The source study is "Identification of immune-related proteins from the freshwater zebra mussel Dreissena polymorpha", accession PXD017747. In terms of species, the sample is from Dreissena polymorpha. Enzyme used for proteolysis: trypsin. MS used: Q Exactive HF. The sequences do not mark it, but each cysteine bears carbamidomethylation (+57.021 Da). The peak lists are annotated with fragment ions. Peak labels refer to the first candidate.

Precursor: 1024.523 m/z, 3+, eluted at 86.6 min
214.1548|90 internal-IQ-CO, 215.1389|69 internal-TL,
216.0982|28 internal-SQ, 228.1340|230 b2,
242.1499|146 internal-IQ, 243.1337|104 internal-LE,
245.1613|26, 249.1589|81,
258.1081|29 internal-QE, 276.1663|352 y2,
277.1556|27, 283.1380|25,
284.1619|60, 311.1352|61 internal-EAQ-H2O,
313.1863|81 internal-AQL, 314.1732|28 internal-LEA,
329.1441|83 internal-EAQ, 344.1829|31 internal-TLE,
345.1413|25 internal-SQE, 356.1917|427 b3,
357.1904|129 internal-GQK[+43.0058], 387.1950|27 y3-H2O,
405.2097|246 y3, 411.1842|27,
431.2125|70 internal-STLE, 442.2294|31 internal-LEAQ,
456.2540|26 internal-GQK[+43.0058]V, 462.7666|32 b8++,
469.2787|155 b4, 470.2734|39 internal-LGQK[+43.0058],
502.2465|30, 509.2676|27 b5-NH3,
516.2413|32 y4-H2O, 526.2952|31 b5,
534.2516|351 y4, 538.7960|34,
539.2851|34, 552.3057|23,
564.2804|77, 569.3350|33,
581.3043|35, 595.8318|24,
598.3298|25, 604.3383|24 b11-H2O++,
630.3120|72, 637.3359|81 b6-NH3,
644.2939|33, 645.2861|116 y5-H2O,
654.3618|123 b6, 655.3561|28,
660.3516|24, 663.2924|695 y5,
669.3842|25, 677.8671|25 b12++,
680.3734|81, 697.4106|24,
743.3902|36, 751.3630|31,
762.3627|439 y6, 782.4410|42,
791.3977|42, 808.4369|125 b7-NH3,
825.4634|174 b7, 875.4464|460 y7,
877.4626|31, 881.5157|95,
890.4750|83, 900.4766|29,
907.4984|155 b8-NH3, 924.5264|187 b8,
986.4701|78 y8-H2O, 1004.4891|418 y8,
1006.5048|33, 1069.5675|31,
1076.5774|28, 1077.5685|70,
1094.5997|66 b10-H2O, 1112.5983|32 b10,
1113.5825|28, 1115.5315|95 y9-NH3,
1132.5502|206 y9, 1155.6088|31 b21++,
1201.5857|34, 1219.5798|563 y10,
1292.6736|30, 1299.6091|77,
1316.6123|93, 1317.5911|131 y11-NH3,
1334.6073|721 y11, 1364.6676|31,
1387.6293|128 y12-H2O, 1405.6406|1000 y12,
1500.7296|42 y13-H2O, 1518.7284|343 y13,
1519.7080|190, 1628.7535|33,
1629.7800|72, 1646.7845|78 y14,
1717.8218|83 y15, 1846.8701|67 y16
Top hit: NIQLGQK[+43.0058]VSTLEAQLADSQELVEEETR (strong, 90%)
Elemental formula: C128H215N37O50
Theoretical neutral mass: 3070.5419 Da
Bonds covered: 23 of 26
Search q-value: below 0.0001
Species: Dreissena polymorpha